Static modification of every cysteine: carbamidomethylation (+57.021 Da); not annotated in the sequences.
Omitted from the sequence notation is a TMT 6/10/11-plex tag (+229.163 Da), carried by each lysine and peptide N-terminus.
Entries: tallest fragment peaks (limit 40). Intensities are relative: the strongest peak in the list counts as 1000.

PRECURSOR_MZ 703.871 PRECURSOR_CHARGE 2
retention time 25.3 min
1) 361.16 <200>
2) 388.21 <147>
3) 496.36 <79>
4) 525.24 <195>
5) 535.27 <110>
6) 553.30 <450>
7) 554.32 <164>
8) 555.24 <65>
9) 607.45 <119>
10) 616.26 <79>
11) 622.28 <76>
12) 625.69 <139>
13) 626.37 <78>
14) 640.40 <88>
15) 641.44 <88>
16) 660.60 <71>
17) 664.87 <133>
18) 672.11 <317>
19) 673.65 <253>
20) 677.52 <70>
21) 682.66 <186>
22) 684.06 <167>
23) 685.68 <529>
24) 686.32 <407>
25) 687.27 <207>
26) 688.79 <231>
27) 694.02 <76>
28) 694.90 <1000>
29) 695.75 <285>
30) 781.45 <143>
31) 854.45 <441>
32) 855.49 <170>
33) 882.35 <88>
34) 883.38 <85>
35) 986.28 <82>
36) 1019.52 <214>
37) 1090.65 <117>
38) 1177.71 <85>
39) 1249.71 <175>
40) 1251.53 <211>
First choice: SAHTVEHGSPR (0.99)
Mods: only the fixed ones; Intensity explained: 43%; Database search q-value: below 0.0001; Protein: Scavenger receptor class F member 2 (SCARF2, Q96GP6); Location: 710-720; Taxon: Homo sapiens; Precursor neutral mass: 1405.727 Da; Residues whose order the peaks leave open: V5-E6, G8-R11
Ions assigned: b2 at 388.21 | b7(2+) at 496.36 | b3 at 525.24 | y5-H2O at 535.27 | y5 at 553.30 | y5 13C at 554.32 | b4 at 626.37 | parent-H2O(2+) at 694.90 | y7 at 781.45 | b6 at 854.45 | b6 13C at 855.49 | y8 at 882.35 | y9 at 1019.52 | y10 at 1090.65

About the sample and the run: The sample is from Homo sapiens. Proteins were digested with trypsin. Fragment spectra were generated by CID and measured on Orbitrap Fusion. Fragment masses are of low resolution, good to about 0.5 m/z.